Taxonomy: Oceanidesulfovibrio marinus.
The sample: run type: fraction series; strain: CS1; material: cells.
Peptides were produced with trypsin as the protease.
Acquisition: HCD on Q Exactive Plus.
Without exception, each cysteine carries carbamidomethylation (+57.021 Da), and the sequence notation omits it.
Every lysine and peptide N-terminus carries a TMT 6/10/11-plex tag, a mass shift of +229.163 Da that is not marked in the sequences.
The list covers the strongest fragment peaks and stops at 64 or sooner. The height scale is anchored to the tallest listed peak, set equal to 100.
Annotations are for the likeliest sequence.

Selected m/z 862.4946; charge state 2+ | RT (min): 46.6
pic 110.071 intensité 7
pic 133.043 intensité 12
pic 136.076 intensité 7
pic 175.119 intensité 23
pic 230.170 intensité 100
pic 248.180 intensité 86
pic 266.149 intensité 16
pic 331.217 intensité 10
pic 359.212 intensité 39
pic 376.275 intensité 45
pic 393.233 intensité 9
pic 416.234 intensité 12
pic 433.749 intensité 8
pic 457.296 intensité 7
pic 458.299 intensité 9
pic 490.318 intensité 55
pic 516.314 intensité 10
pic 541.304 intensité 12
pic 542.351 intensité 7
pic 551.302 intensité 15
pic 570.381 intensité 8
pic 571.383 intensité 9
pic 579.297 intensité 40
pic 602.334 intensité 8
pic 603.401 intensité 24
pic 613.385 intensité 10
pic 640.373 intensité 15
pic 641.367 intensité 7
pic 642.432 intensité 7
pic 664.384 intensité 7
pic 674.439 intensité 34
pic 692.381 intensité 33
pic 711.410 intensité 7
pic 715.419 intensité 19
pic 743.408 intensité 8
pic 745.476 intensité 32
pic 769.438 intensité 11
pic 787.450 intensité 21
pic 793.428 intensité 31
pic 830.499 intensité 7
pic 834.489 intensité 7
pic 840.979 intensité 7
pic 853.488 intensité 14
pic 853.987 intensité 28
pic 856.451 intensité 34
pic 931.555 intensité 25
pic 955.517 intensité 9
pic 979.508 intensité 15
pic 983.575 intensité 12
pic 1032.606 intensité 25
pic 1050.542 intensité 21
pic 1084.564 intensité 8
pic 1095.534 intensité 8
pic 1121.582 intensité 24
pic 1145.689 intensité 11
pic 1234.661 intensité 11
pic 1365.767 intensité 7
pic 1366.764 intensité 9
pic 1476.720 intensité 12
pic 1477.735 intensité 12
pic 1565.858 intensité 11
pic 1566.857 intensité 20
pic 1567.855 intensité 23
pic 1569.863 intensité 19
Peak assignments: 376.275: y1 +K | 490.318: y2 +N | 603.401: y3 +I | 674.439: y4 +A | 745.476: y5 +A | 931.555: y6 +W | 1032.606: y7 +T | 1145.689: y8 +L | 1365.767: y10 +GY | 359.212: b1 +E | 416.234: b2 +G | 579.297: b3 +Y | 692.381: b4 +L | 793.428: b5 +T | 979.508: b6 +W | 1050.542: b7 +A | 1121.582: b8 +A | 1234.661: b9 +I | 331.217: a1 | 551.302: a3 | 664.384: a4 | 853.488: prec-H2O^2 | 136.076: immonium Y | 230.170: whole tag | 853.987: prec-H2O^2 isotope | 1366.764: y10 isotope
Suggested sequence: EGYLTWAAINK (prob. 0.99)
Chemical formula: C75[13C]8H128N16[15N]2O21
Theoretical neutral mass: 1722.9711 Da
Bonds covered: 10 of 10
Observed mass: 1722.975 Da
Order not fixed by the main ion series: none